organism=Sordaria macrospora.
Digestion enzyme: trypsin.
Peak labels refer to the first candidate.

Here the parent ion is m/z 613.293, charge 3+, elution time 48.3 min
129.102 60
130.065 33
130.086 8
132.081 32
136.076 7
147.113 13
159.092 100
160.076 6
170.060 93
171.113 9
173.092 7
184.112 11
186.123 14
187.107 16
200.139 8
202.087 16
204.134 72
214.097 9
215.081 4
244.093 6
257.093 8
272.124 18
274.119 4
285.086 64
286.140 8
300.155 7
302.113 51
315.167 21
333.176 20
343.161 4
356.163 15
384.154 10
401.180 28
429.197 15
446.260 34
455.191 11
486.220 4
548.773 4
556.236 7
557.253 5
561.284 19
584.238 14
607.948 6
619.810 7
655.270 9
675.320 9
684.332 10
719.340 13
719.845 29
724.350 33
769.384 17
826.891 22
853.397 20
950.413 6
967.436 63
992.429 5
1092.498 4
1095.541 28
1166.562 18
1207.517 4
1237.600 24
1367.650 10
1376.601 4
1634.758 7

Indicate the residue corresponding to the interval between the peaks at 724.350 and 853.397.
Delta = 129.047; match: glutamate (E) (residue mass 129.043).

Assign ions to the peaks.
y1 at 147.113, y2 at 204.134, y3 at 333.176, y4 at 446.260, y5 at 561.284, y6 at 724.350, y7 at 853.397, y8 at 967.436, y9 at 1095.541, y10 at 1166.562, y11 at 1237.600, y13 2+ at 719.340, b2 at 302.113, b3 at 401.180, b14 at 1634.758, y1-H2O at 129.102, y1-NH3 at 130.086, y2-H2O at 186.123, y2-NH3 at 187.107, y3-H2O at 315.167, y8-NH3 at 950.413, y12-NH3 2+ at 675.320, a2 at 274.119, int. VA at 171.113, int. AK at 200.139, int. NE at 244.093, int. AEA at 272.124, int. DVA at 286.140, int. VAE at 300.155, int. AEAA at 343.161, immonium Y at 136.076, immonium W at 159.092

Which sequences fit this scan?
WDVAEAAKNEYDLEGK
P(correct): 0.99
Other candidates: none close

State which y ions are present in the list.
y1, y2, y3, y4, y5, y6, y7, y8, y9, y10, y11 and y13.

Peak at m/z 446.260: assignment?
That's y4 at m/z 446.260, in other words the last 4 residues (LEGK), charge 1+.

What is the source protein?
Formate dehydrogenase (SMACR_02657, A0A8S9A2M9), residues 224 to 239.